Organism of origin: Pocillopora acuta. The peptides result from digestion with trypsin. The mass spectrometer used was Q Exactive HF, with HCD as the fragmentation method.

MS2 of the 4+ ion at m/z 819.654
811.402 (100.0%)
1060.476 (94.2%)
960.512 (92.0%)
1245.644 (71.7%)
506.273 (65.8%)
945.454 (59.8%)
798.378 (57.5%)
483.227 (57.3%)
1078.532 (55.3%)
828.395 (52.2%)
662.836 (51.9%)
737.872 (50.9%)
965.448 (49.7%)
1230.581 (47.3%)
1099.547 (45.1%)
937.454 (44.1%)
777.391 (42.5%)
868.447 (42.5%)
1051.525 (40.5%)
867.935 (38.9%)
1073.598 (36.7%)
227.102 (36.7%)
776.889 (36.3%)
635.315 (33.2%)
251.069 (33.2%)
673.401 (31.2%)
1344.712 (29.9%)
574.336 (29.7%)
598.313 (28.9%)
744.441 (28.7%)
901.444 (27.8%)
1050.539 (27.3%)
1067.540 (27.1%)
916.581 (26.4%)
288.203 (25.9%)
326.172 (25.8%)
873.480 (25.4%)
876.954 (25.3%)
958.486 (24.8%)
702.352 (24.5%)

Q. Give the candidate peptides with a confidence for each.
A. ILHGEYDHLPEVAFYM(+15.99)VGDISEAVAKAER
Assignment confidence: 99%

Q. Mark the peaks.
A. PE internal 227.102, PEV internal 326.172, b_8²⁺ 483.227, y_5 574.336, y_6 673.401, b_12²⁺ 702.352, b_13²⁺ 737.872, y_7 744.441, b_14²⁺ 811.402, b_7 828.395, y_8 873.480, y_16²⁺ 901.444, a_8 937.454, y_9 960.512, b_8 965.448, a_9 1050.539, y_20-CH4SO²⁺ 1067.540, y_10 1073.598, b_9 1078.532, y_20²⁺ 1099.547, y_12 1245.644, y_13 1344.712

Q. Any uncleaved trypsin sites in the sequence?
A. The missed-cleavage count is 1, with no cut after K26.

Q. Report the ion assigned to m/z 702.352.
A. What appears at m/z 702.352 is b_12²⁺, namely the first 12 residues (ILHGEYDHLPEV), charge 2+.

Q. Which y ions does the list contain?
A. y5, y6, y7, y8, y9, y10, y12, y13, y16 and y20.

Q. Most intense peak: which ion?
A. Peak m/z 811.402 -> b_14²⁺: the first 14 residues (ILHGEYDHLPEVAF), charge 2+.